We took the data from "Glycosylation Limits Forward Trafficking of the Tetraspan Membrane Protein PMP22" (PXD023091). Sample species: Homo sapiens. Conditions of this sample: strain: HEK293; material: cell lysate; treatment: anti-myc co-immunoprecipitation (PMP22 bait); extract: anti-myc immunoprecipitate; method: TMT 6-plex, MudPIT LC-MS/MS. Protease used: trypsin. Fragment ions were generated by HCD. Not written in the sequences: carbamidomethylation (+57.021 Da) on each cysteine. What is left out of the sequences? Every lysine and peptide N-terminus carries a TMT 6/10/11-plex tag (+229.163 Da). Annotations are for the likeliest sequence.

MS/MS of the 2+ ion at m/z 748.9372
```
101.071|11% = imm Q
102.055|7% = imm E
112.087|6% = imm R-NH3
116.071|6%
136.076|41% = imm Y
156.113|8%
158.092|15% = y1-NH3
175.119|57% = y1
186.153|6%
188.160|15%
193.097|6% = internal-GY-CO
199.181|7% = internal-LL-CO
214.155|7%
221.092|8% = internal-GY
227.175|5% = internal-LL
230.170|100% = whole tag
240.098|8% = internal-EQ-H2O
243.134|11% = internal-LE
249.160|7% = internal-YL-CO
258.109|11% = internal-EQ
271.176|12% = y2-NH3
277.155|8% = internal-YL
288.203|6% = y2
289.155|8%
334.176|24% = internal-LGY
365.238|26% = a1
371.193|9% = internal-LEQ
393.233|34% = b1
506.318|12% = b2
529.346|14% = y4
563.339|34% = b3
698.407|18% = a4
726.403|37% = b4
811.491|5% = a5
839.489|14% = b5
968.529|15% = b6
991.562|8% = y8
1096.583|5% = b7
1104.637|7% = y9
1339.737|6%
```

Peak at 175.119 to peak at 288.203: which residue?
The gap equals 113.084 and corresponds to leucine or isoleucine (L/I), which has a residue mass of 113.084.

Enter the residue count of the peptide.
Peptide length = 10 residues.

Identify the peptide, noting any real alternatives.
YLGYLEQLLR (secure)

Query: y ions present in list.
y1, y2, y4, y8 and y9.